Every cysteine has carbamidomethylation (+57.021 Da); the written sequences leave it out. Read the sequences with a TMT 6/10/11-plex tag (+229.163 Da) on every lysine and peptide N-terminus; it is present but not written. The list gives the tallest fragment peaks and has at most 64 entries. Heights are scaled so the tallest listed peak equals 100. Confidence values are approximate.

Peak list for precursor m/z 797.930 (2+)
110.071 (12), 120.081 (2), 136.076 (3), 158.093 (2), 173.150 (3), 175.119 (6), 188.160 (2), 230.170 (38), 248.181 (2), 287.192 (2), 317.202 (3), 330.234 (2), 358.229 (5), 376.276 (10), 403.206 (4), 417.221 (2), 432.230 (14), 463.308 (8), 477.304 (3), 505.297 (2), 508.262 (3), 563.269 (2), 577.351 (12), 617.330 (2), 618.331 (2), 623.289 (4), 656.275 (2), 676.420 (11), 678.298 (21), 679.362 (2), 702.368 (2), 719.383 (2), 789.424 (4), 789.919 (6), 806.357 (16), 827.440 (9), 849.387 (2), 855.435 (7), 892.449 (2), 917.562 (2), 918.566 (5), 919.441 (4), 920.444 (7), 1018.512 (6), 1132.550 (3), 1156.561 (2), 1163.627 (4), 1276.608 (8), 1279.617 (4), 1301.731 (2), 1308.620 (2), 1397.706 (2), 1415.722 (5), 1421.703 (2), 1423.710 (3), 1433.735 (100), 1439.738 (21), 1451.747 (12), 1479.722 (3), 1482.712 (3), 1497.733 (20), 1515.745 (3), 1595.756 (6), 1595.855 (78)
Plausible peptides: {"SDMDQIVNSK": "high"}
Mods: only the fixed ones; Chemical formula: C61[13C]8H117N15[15N]2O23S; Bonds covered: 9 of 9; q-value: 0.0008; Protein: Protein Niban 1 (NIBAN1, Q9BZQ8); Organism: Homo sapiens; Order not shown by the fragments: none
Fragment ions: 230.170 whole tag; 317.202 b1; 376.276 y1; 432.230 b2; 463.308 y2; 563.269 b3; 577.351 y3; 676.420 y4; 678.298 b4; 789.424 prec-NH3^2+; 789.919 prec-NH3^2+ isotope; 806.357 b5; 917.562 y6; 919.441 b6; 1018.512 b7; 1132.550 b8; 1163.627 y8

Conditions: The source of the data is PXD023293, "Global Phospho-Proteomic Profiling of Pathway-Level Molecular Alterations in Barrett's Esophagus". Source organism: Homo sapiens. Cleavage enzyme: trypsin. The mass spectrometer used for acquisition was Q Exactive HF-X. These are deconvoluted peaks, so an ion of higher charge, the precursor included, can appear at its 1+ m/z.